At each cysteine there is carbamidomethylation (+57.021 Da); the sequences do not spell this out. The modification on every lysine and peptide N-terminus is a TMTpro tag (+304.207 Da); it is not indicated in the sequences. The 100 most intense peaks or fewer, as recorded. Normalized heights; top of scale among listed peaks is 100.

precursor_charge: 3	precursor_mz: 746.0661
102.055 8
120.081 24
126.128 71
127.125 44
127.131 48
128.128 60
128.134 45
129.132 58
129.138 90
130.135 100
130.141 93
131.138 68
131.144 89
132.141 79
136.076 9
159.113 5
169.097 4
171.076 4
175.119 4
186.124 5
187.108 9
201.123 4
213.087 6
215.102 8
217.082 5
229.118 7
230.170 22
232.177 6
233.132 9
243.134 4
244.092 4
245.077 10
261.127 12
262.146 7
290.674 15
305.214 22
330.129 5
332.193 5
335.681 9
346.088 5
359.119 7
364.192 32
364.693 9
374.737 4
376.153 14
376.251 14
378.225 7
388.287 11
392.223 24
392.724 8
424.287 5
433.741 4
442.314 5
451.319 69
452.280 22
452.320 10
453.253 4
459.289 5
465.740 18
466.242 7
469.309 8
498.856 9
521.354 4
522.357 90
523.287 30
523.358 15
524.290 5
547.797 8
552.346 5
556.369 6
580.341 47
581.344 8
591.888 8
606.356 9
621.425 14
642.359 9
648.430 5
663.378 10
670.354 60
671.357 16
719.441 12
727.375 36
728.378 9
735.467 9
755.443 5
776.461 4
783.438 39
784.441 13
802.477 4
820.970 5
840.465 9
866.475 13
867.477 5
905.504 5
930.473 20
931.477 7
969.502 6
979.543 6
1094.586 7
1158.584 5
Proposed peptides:
  AM[+15.9949]FLM[+15.9949]IDVDENVAK, probability 0.99
PTMs: oxidation on M2 and oxidation on M5
Share of listed intensity explained: 74%
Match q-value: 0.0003
Neutral mass: 2235.176 Da
Labelled peaks: 130.135 reporter ion; 130.141 reporter ion; 129.138 reporter ion; 522.357 y2; 131.144 reporter ion; 132.141 reporter ion; 126.128 reporter ion; 451.319 y1; 131.138 reporter ion; 128.128 reporter ion; 670.354 b3; 129.132 reporter ion; 127.131 reporter ion; 128.134 reporter ion; 127.125 reporter ion; 783.438 b4; 727.375 y10^2; 523.287 b2; 120.081 F immonium; 305.214 tag ion; 930.473 b5; 671.357 b3 13C; 523.358 y2 13C; 621.425 y3; 376.153 M[+15.9949]ID internal; 376.251 b1; 866.475 b5-CH4SO; 784.441 b4 13C; 719.441 b4-CH4SO; 452.320 y1 13C; 606.356 b3-CH4SO; 735.467 y4; 642.359 a3; 102.055 E immonium; 931.477 b5 13C; 359.119 DEN internal; 1094.586 b7-CH4SO; 979.543 y6; 524.290 b2 13C; 755.443 a4; 1158.584 b7; 459.289 b2-CH4SO; 867.477 b5-CH4SO 13C; 330.129 DVD internal

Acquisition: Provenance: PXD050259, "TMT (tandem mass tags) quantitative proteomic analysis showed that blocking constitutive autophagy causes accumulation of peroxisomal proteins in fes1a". The sample was prepared from Arabidopsis thaliana. Recorded for this sample: material: seedlings; medium: MS solid medium. The peptides result from digestion with trypsin. Fragmentation by HCD; spectra measured on Q Exactive HF.